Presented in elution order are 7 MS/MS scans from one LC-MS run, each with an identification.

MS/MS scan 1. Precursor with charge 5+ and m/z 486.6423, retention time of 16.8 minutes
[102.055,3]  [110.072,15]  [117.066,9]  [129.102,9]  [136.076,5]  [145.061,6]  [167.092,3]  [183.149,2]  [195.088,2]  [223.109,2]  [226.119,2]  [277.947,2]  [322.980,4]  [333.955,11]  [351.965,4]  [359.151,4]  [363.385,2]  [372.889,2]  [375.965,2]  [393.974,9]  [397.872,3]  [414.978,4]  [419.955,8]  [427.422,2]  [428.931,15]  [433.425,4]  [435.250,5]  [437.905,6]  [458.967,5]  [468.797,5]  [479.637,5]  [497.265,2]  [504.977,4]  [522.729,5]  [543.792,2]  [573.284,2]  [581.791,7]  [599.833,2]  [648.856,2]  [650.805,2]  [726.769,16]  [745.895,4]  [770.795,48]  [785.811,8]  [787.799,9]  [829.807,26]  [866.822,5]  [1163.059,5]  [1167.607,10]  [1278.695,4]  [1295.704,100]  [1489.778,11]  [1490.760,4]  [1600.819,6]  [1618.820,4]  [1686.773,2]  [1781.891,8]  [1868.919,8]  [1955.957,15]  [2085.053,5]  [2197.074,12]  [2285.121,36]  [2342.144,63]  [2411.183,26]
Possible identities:
1. SGSNKSSYEGHPLSEERRPSPK (prob. 90%)
Modifications: none; Molecular formula: C101H161N33O37; Precursor mass error: +0.8 ppm; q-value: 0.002; Protein's organism: Mus musculus; Order taken from the database: S3-K5, G10-H11, L13-E15, E16-K22
Interpreted peaks:
[102.055,3][E immonium]  [110.072,15][H immonium]  [117.066,9][a2]  [129.102,9][y1-H2O]  [136.076,5][Y immonium]  [145.061,6][b2]  [167.092,3][int GH-CO]  [183.149,2][n/a]  [195.088,2][int GH]  [223.109,2][n/a]  [226.119,2][n/a]  [277.947,2][n/a]  [322.980,4][n/a]  [333.955,11][n/a]  [351.965,4][n/a]  [359.151,4][n/a]  [363.385,2][n/a]  [372.889,2][n/a]  [375.965,2][n/a]  [393.974,9][n/a]  [397.872,3][n/a]  [414.978,4][n/a]  [419.955,8][n/a]  [427.422,2][n/a]  [428.931,15][n/a]  [433.425,4][n/a]  [435.250,5][y7^2+]  [437.905,6][n/a]  [458.967,5][n/a]  [468.797,5][n/a]  [479.637,5][n/a]  [497.265,2][y13^3+]  [504.977,4][n/a]  [522.729,5][n/a]  [543.792,2][n/a]  [573.284,2][n/a]  [581.791,7][n/a]  [599.833,2][y10^2+]  [648.856,2][n/a]  [650.805,2][n/a]  [726.769,16][n/a]  [745.895,4][n/a]  [770.795,48][n/a]  [785.811,8][n/a]  [787.799,9][n/a]  [829.807,26][n/a]  [866.822,5][n/a]  [1163.059,5][y21-NH3^2+]  [1167.607,10][n/a]  [1278.695,4][n/a]  [1295.704,100][y11]  [1489.778,11][y13]  [1490.760,4][n/a]  [1600.819,6][y14-H2O]  [1618.820,4][y14]  [1686.773,2][n/a]  [1781.891,8][y15]  [1868.919,8][y16]  [1955.957,15][y17]  [2085.053,5][n/a]  [2197.074,12][n/a]  [2285.121,36][y20]  [2342.144,63][y21]  [2411.183,26][n/a]

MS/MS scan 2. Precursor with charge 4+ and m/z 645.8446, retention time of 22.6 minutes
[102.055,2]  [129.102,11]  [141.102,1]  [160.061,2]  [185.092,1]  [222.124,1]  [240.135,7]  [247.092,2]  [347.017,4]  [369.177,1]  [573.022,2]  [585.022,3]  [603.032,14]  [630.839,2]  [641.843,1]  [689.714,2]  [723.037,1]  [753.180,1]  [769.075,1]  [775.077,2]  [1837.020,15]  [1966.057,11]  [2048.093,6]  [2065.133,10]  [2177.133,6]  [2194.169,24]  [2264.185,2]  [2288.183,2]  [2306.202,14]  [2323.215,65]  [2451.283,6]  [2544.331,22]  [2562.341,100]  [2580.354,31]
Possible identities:
1. EKEEVEFRSHAKFAGPRPRGPR (prob. 90%)
Modifications: none; Molecular formula: C113H178N38O32; Precursor mass error: +0.9 ppm; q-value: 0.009; Protein's organism: Mus musculus; Order taken from the database: E1-K2, F7-R22
Interpreted peaks:
[102.055,2][a1]  [129.102,11][n/a]  [141.102,1][n/a]  [160.061,2][n/a]  [185.092,1][b3-H2O^2+]  [222.124,1][n/a]  [240.135,7][b2-H2O]  [247.092,2][n/a]  [347.017,4][n/a]  [369.177,1][b3-H2O]  [573.022,2][n/a]  [585.022,3][n/a]  [603.032,14][n/a]  [630.839,2][n/a]  [641.843,1][n/a]  [689.714,2][n/a]  [723.037,1][n/a]  [753.180,1][n/a]  [769.075,1][n/a]  [775.077,2][y20^3+]  [1837.020,15][y16]  [1966.057,11][y17]  [2048.093,6][y18-NH3]  [2065.133,10][y18]  [2177.133,6][y19-NH3]  [2194.169,24][y19]  [2264.185,2][n/a]  [2288.183,2][n/a]  [2306.202,14][y20-NH3]  [2323.215,65][y20]  [2451.283,6][n/a]  [2544.331,22][n/a]  [2562.341,100][n/a]  [2580.354,31][prec]

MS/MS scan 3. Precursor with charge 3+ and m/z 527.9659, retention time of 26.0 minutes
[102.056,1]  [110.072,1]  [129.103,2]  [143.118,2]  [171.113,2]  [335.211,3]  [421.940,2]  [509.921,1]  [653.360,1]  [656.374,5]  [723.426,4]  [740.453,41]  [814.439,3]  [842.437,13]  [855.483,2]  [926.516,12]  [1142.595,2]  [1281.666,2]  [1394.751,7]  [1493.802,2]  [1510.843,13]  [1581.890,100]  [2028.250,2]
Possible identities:
1. AVLRTDGEPRARLGA (prob. 90%)
Modifications: none; Molecular formula: C66H116N24O21; Precursor mass error: +0.7 ppm; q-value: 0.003; Protein's organism: Mus musculus; Order taken from the database: L3-R4, T5-D6, G7-E8, P9-A15
Interpreted peaks:
[102.056,1][E immonium]  [110.072,1][n/a]  [129.103,2][n/a]  [143.118,2][a2]  [171.113,2][b2]  [335.211,3][n/a]  [421.940,2][n/a]  [509.921,1][n/a]  [653.360,1][b12-NH3^2+]  [656.374,5][b6]  [723.426,4][y7-NH3]  [740.453,41][y7]  [814.439,3][a8]  [842.437,13][b8]  [855.483,2][n/a]  [926.516,12][y9]  [1142.595,2][y11]  [1281.666,2][y12-NH3]  [1394.751,7][y13-NH3]  [1493.802,2][n/a]  [1510.843,13][y14]  [1581.890,100][prec]  [2028.250,2][n/a]

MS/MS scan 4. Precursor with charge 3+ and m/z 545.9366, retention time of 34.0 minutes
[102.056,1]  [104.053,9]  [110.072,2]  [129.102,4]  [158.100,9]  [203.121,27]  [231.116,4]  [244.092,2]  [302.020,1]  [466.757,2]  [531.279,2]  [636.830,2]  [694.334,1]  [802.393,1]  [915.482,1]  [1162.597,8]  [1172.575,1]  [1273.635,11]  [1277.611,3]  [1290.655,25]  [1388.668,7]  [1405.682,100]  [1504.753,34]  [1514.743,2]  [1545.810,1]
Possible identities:
1. MVDQTELC(cam)RLRSQ (prob. 99%)
Modifications: carbamidomethylation on C8; Molecular formula: C65H114N22O23S2; Precursor mass error: +0.7 ppm; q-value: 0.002; Protein's organism: Mus musculus; Order taken from the database: L7-Q13
Interpreted peaks:
[102.056,1][E immonium]  [104.053,9][M immonium]  [110.072,2][n/a]  [129.102,4][n/a]  [158.100,9][n/a]  [203.121,27][a2]  [231.116,4][b2]  [244.092,2][int DQ]  [302.020,1][n/a]  [466.757,2][y7^2+]  [531.279,2][y8^2+]  [636.830,2][y10-H2O^2+]  [694.334,1][y11-H2O^2+]  [802.393,1][y6-NH3]  [915.482,1][y7-NH3]  [1162.597,8][y9]  [1172.575,1][n/a]  [1273.635,11][y10-NH3]  [1277.611,3][n/a]  [1290.655,25][y10]  [1388.668,7][y11-NH3]  [1405.682,100][y11]  [1504.753,34][y12]  [1514.743,2][n/a]  [1545.810,1][n/a]

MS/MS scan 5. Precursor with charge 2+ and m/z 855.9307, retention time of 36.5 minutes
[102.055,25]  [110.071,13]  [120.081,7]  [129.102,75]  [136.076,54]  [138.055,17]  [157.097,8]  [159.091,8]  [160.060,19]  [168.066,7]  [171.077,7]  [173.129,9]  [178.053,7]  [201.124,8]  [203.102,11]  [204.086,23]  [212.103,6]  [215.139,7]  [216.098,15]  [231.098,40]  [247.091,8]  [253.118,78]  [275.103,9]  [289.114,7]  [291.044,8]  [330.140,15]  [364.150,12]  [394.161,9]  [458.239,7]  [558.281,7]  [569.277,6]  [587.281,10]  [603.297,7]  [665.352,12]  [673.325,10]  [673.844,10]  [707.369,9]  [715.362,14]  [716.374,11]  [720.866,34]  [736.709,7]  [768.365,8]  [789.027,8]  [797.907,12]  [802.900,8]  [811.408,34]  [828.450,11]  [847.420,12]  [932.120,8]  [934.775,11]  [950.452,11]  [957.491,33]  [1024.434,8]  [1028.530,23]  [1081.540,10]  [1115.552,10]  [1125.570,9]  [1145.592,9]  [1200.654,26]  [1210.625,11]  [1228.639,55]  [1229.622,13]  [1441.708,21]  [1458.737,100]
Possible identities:
1. SGANKEKLEASITEYA (prob. 99%)
Modifications: none; Molecular formula: C73H119N19O28; Precursor mass error: -0.2 ppm; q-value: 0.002; Protein's organism: Mus musculus; Order taken from the database: S1-A3
Interpreted peaks:
[102.055,25][E immonium]  [110.071,13][n/a]  [120.081,7][n/a]  [129.102,75][n/a]  [136.076,54][Y immonium]  [138.055,17][n/a]  [157.097,8][n/a]  [159.091,8][n/a]  [160.060,19][n/a]  [168.066,7][n/a]  [171.077,7][n/a]  [173.129,9][int SI-CO]  [178.053,7][n/a]  [201.124,8][int SI]  [203.102,11][int TE-CO]  [204.086,23][n/a]  [212.103,6][n/a]  [215.139,7][int IT]  [216.098,15][b3]  [231.098,40][int TE]  [247.091,8][n/a]  [253.118,78][y2]  [275.103,9][n/a]  [289.114,7][n/a]  [291.044,8][n/a]  [330.140,15][b4]  [364.150,12][y3-H2O]  [394.161,9][int TEY]  [458.239,7][b5]  [558.281,7][b11^2+]  [569.277,6][b6-H2O]  [587.281,10][b6]  [603.297,7][n/a]  [665.352,12][b13^2+]  [673.325,10][n/a]  [673.844,10][n/a]  [707.369,9][n/a]  [715.362,14][b7]  [716.374,11][n/a]  [720.866,34][b14-H2O^2+]  [736.709,7][n/a]  [768.365,8][n/a]  [789.027,8][n/a]  [797.907,12][n/a]  [802.900,8][b15-NH3^2+]  [811.408,34][b15^2+]  [828.450,11][b8]  [847.420,12][prec-NH3^2+]  [932.120,8][n/a]  [934.775,11][n/a]  [950.452,11][n/a]  [957.491,33][b9]  [1024.434,8][n/a]  [1028.530,23][b10]  [1081.540,10][n/a]  [1115.552,10][b11]  [1125.570,9][n/a]  [1145.592,9][n/a]  [1200.654,26][a12]  [1210.625,11][b12-H2O]  [1228.639,55][b12]  [1229.622,13][n/a]  [1441.708,21][b14-NH3]  [1458.737,100][b14]

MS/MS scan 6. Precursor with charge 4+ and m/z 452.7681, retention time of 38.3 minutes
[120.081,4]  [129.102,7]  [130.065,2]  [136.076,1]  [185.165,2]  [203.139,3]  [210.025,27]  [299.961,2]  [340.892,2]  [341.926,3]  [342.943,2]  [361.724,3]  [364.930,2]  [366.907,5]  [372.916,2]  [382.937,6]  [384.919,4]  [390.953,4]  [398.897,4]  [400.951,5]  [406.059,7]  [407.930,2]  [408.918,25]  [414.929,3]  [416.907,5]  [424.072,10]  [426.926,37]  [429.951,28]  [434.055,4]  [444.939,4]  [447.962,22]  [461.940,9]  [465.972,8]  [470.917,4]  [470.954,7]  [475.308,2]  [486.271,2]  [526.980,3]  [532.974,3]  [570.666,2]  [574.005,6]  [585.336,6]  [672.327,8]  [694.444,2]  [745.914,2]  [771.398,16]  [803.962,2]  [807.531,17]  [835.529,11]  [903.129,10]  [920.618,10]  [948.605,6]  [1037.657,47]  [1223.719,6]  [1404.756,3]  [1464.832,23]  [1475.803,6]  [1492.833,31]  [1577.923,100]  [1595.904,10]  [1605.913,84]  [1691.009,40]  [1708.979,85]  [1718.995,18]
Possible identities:
1. VLRTDGEPRARLGALLA (prob. 90%)
Modifications: none; Molecular formula: C78H138N26O23; Precursor mass error: +0.3 ppm; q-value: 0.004; Protein's organism: Mus musculus; Order taken from the database: R3-D5, G6-E7, P8-A14
Interpreted peaks:
[120.081,4][n/a]  [129.102,7][n/a]  [130.065,2][n/a]  [136.076,1][n/a]  [185.165,2][a2]  [203.139,3][y2]  [210.025,27][n/a]  [299.961,2][n/a]  [340.892,2][n/a]  [341.926,3][n/a]  [342.943,2][n/a]  [361.724,3][n/a]  [364.930,2][n/a]  [366.907,5][n/a]  [372.916,2][n/a]  [382.937,6][n/a]  [384.919,4][n/a]  [390.953,4][n/a]  [398.897,4][n/a]  [400.951,5][n/a]  [406.059,7][n/a]  [407.930,2][n/a]  [408.918,25][n/a]  [414.929,3][n/a]  [416.907,5][n/a]  [424.072,10][n/a]  [426.926,37][n/a]  [429.951,28][n/a]  [434.055,4][n/a]  [444.939,4][n/a]  [447.962,22][n/a]  [461.940,9][n/a]  [465.972,8][n/a]  [470.917,4][n/a]  [470.954,7][n/a]  [475.308,2][n/a]  [486.271,2][n/a]  [526.980,3][n/a]  [532.974,3][n/a]  [570.666,2][n/a]  [574.005,6][n/a]  [585.336,6][b5]  [672.327,8][n/a]  [694.444,2][n/a]  [745.914,2][n/a]  [771.398,16][b7]  [803.962,2][n/a]  [807.531,17][n/a]  [835.529,11][n/a]  [903.129,10][n/a]  [920.618,10][n/a]  [948.605,6][n/a]  [1037.657,47][y10]  [1223.719,6][y12]  [1404.756,3][b13-NH3]  [1464.832,23][a14]  [1475.803,6][b14-NH3]  [1492.833,31][b14]  [1577.923,100][a15]  [1595.904,10][y15]  [1605.913,84][b15]  [1691.009,40][a16]  [1708.979,85][y16]  [1718.995,18][b16]

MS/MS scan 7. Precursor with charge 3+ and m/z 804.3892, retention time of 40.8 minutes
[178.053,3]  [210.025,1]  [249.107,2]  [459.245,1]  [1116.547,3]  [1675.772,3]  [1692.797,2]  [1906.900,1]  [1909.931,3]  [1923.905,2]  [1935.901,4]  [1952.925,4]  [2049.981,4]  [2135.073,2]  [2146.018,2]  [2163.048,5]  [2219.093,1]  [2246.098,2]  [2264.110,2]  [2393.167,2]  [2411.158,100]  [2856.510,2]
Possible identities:
1. SREEVRFPDRQYEPYPITE (prob. 90%)
Modifications: none; Molecular formula: C107H159N29O35; Precursor mass error: -4.0 ppm; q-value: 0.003; Protein's organism: Mus musculus; Order taken from the database: S1-E4, V5-D9, R10-E13, P14-Y15
Interpreted peaks:
[178.053,3][n/a]  [210.025,1][n/a]  [249.107,2][y2]  [459.245,1][y4]  [1116.547,3][b9]  [1675.772,3][b13-NH3]  [1692.797,2][b13]  [1906.900,1][n/a]  [1909.931,3][y15]  [1923.905,2][n/a]  [1935.901,4][b15-NH3]  [1952.925,4][b15]  [2049.981,4][b16]  [2135.073,2][a17]  [2146.018,2][b17-NH3]  [2163.048,5][b17]  [2219.093,1][n/a]  [2246.098,2][b18-H2O]  [2264.110,2][b18]  [2393.167,2][n/a]  [2411.158,100][prec]  [2856.510,2][n/a]

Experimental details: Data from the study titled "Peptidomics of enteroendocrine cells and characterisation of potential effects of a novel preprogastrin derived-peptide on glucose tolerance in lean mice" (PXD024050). Organism of origin: Mus musculus. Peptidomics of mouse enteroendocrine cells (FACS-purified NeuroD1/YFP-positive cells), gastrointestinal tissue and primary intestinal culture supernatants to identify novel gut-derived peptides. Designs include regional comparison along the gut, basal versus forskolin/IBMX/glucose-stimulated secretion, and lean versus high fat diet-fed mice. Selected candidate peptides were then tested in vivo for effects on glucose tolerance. FACS-sorted cells or tissue homogenised in 6 M guanidine HCl, 80% acetonitrile precipitation, HLB µElution SPE, reduction and alkylation; nano-flow LC-MS/MS on Q Exactive Plus, data-dependent acquisition, PEAKS identification. These peptides were analyzed without prior protease digestion.